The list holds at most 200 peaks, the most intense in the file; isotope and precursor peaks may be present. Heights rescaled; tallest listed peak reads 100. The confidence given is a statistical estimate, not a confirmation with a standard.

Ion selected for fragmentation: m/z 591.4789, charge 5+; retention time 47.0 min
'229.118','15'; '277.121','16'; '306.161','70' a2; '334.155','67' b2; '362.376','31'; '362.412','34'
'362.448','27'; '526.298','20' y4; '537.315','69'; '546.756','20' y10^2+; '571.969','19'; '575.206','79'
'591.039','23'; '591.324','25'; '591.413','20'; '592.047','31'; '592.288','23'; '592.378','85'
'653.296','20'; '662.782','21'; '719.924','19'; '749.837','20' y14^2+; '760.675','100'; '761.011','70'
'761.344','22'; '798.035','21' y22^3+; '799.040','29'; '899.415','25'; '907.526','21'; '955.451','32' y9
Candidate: FWEVISEEHGIQSDGFHAGGEDEHLK
Reliability: tentative
Also possible: none close

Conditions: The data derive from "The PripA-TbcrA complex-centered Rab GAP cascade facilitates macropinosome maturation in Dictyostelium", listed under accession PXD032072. organism=Dictyostelium discoideum. Protease: trypsin. The instrument was Q Exactive, and the fragmentation method was HCD.